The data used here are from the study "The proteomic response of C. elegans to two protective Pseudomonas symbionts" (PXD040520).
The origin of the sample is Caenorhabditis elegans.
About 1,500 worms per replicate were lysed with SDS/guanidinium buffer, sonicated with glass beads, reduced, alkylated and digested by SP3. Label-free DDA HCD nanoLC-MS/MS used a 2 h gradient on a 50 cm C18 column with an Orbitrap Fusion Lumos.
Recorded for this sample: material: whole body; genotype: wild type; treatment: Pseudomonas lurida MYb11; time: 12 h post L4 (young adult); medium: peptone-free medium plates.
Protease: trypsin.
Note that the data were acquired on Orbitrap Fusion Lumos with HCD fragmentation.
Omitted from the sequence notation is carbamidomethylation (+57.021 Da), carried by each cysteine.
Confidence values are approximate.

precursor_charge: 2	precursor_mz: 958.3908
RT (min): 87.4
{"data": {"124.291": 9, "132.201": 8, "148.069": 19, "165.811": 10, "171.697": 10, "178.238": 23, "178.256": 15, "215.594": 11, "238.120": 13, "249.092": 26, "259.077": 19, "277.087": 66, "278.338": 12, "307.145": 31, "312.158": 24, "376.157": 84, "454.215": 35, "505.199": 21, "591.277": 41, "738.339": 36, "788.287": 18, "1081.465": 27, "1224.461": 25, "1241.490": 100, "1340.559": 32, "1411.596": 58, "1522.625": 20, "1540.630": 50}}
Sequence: M[+15.9949]EVEAVCNNDFHFCK, 99%
PTMs: oxidation on M1
Theoretical neutral mass: 1914.7699 Da
Precursor error: -1.5 ppm
Bond coverage: 10 of 14
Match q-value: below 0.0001
Protein match: Vitellogenin-6 (vit-6, P18948)
Location: 1126-1140
Organism: Caenorhabditis elegans
Order not shown by the fragments: M1-E2, N8-D10, C14-K15
Labelled peaks:
1241.490  y9
376.157  b3
277.087  b2
1411.596  y11
1540.630  y12
591.277  y4
738.339  y5
454.215  y3
1340.559  y10
307.145  y2
1081.465  y8
249.092  a2
1224.461  y9-NH3
312.158  b3-CH4SO
505.199  b4
1522.625  y12-H2O
259.077  b2-H2O